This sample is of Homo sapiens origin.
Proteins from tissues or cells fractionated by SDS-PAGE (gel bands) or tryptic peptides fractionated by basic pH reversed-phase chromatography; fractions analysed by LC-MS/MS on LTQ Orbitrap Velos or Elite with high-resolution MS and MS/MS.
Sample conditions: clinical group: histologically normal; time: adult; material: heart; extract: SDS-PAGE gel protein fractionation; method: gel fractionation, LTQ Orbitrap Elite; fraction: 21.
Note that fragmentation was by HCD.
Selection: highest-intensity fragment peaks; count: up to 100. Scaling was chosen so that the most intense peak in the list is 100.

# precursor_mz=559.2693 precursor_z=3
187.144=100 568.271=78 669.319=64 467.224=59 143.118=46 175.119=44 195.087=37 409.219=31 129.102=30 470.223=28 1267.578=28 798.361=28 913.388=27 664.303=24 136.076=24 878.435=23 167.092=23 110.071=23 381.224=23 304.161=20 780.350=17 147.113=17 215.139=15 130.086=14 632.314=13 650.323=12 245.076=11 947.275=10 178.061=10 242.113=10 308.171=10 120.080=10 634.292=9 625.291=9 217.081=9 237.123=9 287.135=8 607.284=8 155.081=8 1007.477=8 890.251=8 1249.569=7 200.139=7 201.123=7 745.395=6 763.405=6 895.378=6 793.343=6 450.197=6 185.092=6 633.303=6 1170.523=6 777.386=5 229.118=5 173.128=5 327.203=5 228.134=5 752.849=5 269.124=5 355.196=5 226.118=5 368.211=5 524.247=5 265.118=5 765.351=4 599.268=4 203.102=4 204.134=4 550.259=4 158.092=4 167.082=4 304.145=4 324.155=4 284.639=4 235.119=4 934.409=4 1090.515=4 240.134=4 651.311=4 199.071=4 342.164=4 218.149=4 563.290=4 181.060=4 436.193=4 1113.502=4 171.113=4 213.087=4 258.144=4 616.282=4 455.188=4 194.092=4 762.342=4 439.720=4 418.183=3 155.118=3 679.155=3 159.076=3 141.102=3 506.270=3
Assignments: 175.12 = y1 +R, 304.16 = y2 +E, 467.22 = y3 +Y, 568.27 = y4 +T, 284.64 = y4^2, 669.32 = y5 +T, 798.36 = y6 +E, 913.39 = y7 +D, 1113.50 = y9 +SL, 1170.52 = y10 +G, 1267.58 = y11 +P, 634.29 = y11^2, 215.14 = b2 +TL, 409.22 = b4 +GH, 506.27 = b5 +P, 563.29 = b6 +G, 650.32 = b7 +S, 763.41 = b8 +L, 878.44 = b9 +D, 439.72 = b9^2, 1007.48 = b10 +E, 158.09 = y1-NH3, 287.14 = y2-NH3, 450.20 = y3-NH3, 550.26 = y4-H2O, 651.31 = y5-H2O, 780.35 = y6-H2O, 895.38 = y7-H2O, 1249.57 = y11-H2O, 625.29 = y11-H2O^2, 632.31 = b7-H2O, 745.40 = b8-H2O, 1090.52 = b11-H2O, 187.14 = a2, 381.22 = a4, 143.12 = int LG-CO, 155.08 = int PG, 167.09 = int GH-CO, 171.11 = int LG, 173.13 = int SL-CO, 185.09 = int TT-H2O, 195.09 = int GH, 201.12 = int SL, 203.10 = int TT, 217.08 = int DE-CO, 229.12 = int LD, 235.12 = int HP, 237.12 = int TY-CO, 240.13 = int GSL-H2O, 242.11 = int PGS, 245.08 = int DE, 258.14 = int GSL, 265.12 = int TY, 308.17 = int LGH, 355.20 = int PGSL, 470.22 = int PGSLD, 599.27 = int PGSLDE, 110.07 = H immonium, 136.08 = Y immonium
Candidate sequences:
1) TLGHPGSLDETTYER [99%]
Mods: none; Chemical formula: C71H110N20O27; Share of listed intensity explained: 79%; Bonds covered: 12 of 14; Taxon: Homo sapiens; Precursor neutral mass: 1674.786 Da